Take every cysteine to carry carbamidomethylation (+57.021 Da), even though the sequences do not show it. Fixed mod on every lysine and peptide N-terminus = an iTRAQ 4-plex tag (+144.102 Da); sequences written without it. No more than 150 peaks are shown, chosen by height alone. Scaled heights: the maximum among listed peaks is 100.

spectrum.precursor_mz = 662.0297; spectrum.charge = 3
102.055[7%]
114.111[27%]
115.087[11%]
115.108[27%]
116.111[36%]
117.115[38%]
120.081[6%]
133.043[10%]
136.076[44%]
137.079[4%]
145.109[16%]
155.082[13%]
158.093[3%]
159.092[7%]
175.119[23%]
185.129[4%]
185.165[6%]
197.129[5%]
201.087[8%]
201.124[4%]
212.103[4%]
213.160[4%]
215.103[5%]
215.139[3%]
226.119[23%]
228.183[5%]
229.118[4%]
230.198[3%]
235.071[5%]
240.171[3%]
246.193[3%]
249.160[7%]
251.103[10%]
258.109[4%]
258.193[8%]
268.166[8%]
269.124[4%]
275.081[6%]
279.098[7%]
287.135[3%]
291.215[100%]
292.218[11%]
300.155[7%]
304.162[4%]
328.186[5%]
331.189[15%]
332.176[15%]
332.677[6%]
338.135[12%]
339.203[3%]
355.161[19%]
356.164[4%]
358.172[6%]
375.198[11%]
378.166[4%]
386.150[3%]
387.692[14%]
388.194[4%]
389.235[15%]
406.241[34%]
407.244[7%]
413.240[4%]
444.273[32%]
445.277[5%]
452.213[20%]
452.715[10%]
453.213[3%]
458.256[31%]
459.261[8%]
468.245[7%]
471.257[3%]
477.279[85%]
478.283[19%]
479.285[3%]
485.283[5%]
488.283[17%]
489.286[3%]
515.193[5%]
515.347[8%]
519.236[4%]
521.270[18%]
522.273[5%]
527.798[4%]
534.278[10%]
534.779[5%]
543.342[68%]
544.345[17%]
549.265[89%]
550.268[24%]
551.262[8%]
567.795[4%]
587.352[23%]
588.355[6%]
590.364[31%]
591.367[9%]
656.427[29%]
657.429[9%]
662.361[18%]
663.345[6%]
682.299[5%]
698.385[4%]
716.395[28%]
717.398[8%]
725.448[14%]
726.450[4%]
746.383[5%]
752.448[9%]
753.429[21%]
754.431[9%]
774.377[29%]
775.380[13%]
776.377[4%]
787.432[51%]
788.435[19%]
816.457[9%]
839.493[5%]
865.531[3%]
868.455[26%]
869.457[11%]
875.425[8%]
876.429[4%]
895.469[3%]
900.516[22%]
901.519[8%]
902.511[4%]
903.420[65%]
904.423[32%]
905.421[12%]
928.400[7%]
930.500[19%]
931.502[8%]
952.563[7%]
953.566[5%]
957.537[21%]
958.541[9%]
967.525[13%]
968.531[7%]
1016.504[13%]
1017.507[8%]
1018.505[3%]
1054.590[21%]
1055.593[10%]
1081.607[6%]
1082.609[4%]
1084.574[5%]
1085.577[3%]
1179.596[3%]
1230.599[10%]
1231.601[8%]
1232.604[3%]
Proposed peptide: WLVLCNPGLAEVIAER
P(correct): 0.99
Other possibilities: -
Modifications: only the fixed ones
Monoisotopic mass: 1983.0734 Da
From protein: Glycogen phosphorylase, muscle form (Pygm, Q9WUB3)
Location: 492-507
Precursor neutral mass: 1983.067 Da
Residues the ladder does not order: none
Identified fragments: y1 at 175.12, y2 at 304.16, y3 at 375.20, y4 at 488.28, y5 at 587.35, y6 at 716.40, y7 at 787.43, y8 at 900.52, y9 at 957.54, y10 at 1054.59, y10++ at 527.80, b1 at 331.19, b2 at 444.27, b3 at 543.34, b4 at 656.43, b5 at 816.46, b6 at 930.50, b8 at 1084.57, y1-NH3 at 158.09, y2-NH3 at 287.14, y3-NH3 at 358.17, y4-NH3 at 471.26, y6-H2O at 698.39, a3 at 515.35, a6 at 902.51, int. PGL at 268.17, int. NPG at 269.12, int. AEV at 300.16, int. PGLA at 339.20, int. LAEV at 413.24, int. PGLAE at 468.25, Imm-E at 102.06, Imm-C(cam) at 133.04, Imm-W at 159.09, whole tag at 145.11, tag reporter at 114.11, tag reporter at 115.11, tag reporter at 116.11, tag reporter at 117.12, b2 13C at 445.28, y4 13C at 489.29, b3 13C at 544.35, y5 13C at 588.36, b4 13C at 657.43, y6 13C at 717.40, y7 13C at 788.44, y8 13C at 901.52, b6 13C at 931.50, y9 13C at 958.54, y10 13C at 1055.59, b8 13C at 1085.58

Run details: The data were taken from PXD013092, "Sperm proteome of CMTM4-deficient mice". The sample material stems from Mus musculus. Recorded for this sample: material: sperm; itraq mix: Cmtm4 knockout and wild type. Enzyme: trypsin. The peptides were measured on Q Exactive.